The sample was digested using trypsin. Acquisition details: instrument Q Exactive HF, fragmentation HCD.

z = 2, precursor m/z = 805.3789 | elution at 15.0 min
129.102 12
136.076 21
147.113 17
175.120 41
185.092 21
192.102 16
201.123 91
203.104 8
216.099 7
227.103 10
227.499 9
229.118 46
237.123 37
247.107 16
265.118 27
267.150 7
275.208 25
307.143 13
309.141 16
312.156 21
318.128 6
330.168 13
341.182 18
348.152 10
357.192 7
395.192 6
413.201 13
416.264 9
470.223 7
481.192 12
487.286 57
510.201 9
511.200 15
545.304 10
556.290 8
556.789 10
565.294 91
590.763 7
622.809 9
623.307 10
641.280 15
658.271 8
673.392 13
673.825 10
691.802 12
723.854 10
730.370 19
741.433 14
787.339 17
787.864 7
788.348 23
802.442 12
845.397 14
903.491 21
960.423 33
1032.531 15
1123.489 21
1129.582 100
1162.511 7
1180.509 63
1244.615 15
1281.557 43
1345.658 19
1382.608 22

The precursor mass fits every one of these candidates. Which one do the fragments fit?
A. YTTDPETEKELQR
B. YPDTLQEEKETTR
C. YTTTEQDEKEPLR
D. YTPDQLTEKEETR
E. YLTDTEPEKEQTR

A. Matched b and y ions: 15 for A, 2 for B, 6 for C, 4 for D and 2 for E.

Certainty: 90%
Explained peaks: 175.120 -> y1 | 416.264 -> y3 | 545.304 -> y4 | 673.392 -> y5 | 802.442 -> y6 | 903.491 -> y7 | 1032.531 -> y8 | 1129.582 -> y9 | 565.294 -> y9++ | 1244.615 -> y10 | 622.809 -> y10++ | 1345.658 -> y11 | 723.854 -> y12++ | 265.118 -> b2 | 481.192 -> b4 | 556.290 -> y9-H2O++ | 556.789 -> y9-NH3++ | 247.107 -> b2-H2O | 348.152 -> b3-H2O | 237.123 -> a2 | 318.128 -> internal TTD | 136.076 -> immonium Y | 623.307 -> y10++ M+1